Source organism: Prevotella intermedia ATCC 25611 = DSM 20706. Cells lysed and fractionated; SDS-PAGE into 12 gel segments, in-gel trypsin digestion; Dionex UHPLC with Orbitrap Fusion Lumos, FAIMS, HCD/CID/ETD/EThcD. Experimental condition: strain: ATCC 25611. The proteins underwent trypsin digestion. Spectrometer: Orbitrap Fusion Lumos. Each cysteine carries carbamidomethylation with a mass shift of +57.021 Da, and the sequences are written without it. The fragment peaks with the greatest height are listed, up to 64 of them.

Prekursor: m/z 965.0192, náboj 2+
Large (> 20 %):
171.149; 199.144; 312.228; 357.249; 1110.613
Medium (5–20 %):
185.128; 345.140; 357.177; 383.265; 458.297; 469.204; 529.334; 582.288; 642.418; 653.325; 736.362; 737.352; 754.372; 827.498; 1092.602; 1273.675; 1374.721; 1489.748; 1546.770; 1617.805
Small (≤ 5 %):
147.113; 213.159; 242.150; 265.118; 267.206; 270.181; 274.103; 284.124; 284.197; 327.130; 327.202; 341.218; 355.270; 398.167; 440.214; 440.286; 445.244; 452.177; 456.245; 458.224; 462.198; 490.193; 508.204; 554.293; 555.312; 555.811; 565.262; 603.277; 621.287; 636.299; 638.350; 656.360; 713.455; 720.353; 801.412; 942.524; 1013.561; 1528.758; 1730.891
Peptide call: VVLAGDTYPADNALATPLK (98%)
PTMs: none; Formula: C87H141N21O28; Calculated mass: 1928.0255 Da; Mass error: -0.9 ppm; Observed mass: 1928.024 Da
Annotated peaks:
mz,ion
1110.613,y11+
199.144,b2+
312.228,b3+
171.149,a2+
357.249,y3+
1546.770,y15+
1273.675,y12+
458.297,y4+
357.177,int(LAGD)
1374.721,y13+
827.498,y8+
529.334,y5+
1617.805,y16+
469.204,int(PADNA)
383.265,b4+
642.418,y6+
582.288,int(PADNAL)
345.140,int(AGDT)
1092.602,y11-H2O+
185.128,int(LA)
1489.748,y14+
942.524,y9+
555.811,y11++
1013.561,y10+
274.103,int(GDT)
656.360,b7+
284.197,int(VLA)
638.350,b7-H2O+
398.167,int(PADN)
147.113,y1+
213.159,int(VL)
713.455,y7+
265.118,int(TY)
341.218,int(VLAG)
440.286,b5+
242.150,int(LAG)
1528.758,y15-H2O+
284.124,int(PAD)
1730.891,y17+
555.312,b6+
355.270,a4+
801.412,b8-H2O+